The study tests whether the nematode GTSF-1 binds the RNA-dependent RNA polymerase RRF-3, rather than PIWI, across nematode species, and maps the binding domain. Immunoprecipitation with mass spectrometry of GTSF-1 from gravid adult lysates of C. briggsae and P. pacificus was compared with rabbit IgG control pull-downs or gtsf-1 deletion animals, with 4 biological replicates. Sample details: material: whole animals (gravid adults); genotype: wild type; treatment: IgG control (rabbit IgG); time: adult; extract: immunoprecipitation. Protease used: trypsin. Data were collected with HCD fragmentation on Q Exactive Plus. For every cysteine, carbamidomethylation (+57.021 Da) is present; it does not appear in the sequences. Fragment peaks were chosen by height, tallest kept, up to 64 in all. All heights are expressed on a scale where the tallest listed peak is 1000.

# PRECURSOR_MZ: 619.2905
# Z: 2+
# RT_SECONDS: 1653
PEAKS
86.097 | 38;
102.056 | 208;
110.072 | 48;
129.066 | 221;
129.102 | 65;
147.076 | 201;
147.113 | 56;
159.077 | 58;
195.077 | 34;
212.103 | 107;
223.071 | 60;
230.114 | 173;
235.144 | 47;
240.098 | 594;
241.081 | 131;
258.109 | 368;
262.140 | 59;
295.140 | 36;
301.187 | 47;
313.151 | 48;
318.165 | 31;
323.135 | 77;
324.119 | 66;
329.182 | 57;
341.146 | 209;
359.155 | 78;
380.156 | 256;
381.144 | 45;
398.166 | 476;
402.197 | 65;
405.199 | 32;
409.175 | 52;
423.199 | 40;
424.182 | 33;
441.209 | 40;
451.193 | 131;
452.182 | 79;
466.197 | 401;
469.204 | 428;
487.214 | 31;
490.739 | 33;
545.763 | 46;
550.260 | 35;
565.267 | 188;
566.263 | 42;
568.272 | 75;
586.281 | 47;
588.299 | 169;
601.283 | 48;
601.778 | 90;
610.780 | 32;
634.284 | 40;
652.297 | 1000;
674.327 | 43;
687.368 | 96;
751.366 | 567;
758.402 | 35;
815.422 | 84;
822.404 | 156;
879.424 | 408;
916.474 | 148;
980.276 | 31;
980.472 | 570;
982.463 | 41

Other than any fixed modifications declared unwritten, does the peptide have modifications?
Yes. Modification(s): oxidation on M10.

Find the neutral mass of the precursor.
M = (m/z − 1.00728) × 2 = 1236.566 Da.

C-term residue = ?
Lysine (K).

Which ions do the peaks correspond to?
- y6, 652.297
- b2-H2O, 240.098
- y10, 980.472
- y7, 751.366
- b4-H2O, 398.166
- b5-H2O, 469.204
- y9, 879.424
- y4, 466.197
- b2, 258.109
- internal GA, 129.066
- b3-H2O, 341.146
- a1, 102.056
- y5, 565.267
- a2, 230.114
- y6-CH4SO, 588.299
- y8, 822.404
- y10-CH4SO, 916.474
- b2-NH3, 241.081
- y7-CH4SO, 687.368
- y9-CH4SO, 815.422
- b3, 359.155
- b6-H2O, 568.272
- y1-H2O, 129.102
- y4-CH4SO, 402.197
- y2, 262.140
- internal TG, 159.077
- internal TGAV, 329.182
- y1, 147.113
- y3, 409.175
- b6, 586.281
- y11-H2O++, 545.763
- y6-H2O, 634.284
- y8-CH4SO, 758.402
- y10++, 490.739
- precursor-NH3++, 610.780
- b5, 487.214

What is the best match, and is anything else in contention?
EQTGAVSVGM(+15.99)DK (99%)

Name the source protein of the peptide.
Mtch-1 (WBGene00273759, A0A2A6B6X5, Pristionchus pacificus), residues 330 to 341.